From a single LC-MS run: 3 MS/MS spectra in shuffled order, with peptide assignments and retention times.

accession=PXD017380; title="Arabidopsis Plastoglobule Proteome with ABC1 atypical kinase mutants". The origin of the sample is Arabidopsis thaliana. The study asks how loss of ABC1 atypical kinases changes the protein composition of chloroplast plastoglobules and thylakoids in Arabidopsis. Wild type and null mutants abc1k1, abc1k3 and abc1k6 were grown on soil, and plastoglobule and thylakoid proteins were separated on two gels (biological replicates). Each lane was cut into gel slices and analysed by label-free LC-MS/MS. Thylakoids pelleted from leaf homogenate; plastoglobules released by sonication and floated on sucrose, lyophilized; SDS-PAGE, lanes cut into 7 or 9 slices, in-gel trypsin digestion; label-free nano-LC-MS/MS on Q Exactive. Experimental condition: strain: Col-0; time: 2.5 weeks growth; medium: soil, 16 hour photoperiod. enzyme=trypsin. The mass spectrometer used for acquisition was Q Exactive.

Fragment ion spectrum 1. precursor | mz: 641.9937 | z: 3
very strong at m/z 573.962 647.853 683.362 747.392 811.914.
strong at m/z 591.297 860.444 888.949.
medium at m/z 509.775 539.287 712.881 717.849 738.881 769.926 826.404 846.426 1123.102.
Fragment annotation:
ion	m/z
y9++	509.78
y10++ +Y	591.30
y11++ +L	647.85
y12++ +A	683.36
y13++ +Q	747.39
y14++ +E	811.91
y15++ +P	860.44
y15+++	573.96
y16++ +G	888.95
y13-NH3++	738.88
int. PEQAL	539.29
Leading candidate: FGPEQALYATAESLRDR [0.99]
Eluted at 40.4 min

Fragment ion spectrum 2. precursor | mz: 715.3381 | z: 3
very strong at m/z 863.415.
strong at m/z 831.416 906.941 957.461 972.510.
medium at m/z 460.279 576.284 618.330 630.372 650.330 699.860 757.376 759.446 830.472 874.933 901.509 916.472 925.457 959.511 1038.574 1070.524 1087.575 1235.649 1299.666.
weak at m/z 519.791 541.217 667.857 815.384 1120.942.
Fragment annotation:
ion	m/z
y4	460.28
y7 +EGI	759.45
y8 +A	830.47
y9 +A	901.51
y10 +H	1038.57
y10++	519.79
y13 +GGM[Oxidation]	1299.67
y13++	650.33
y14++ +V	699.86
y15++ +D	757.38
y17++ +PD	863.42
y18++ +S	906.94
y19++ +T	957.46
y13-CH4SO	1235.65
y13-CH4SO++	618.33
y17-CH4SO++	831.42
y18-CH4SO++	874.93
y19-CH4SO++	925.46
Leading candidate: TETSPDDVGGM[Oxidation]HAAEGILTAR [0.99]
Eluted at 31.3 min

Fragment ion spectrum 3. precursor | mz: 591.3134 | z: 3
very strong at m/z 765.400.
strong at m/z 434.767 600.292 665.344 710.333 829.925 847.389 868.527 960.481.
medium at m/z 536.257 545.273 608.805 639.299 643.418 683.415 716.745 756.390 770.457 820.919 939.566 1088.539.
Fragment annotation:
ion	m/z
y7	639.30
y8 +A	710.33
y9 +H	847.39
y10 +L	960.48
y11 +Q	1088.54
y12++ +Q	608.81
y13++ +L	665.34
y15++ +SL	765.40
y16++ +E	829.93
y11-NH3++	536.26
y12-NH3++	600.29
y15-H2O++	756.39
y16-H2O++	820.92
Leading candidate: LESLLQQLHASSSSSGK [0.99]
Eluted at 33.7 min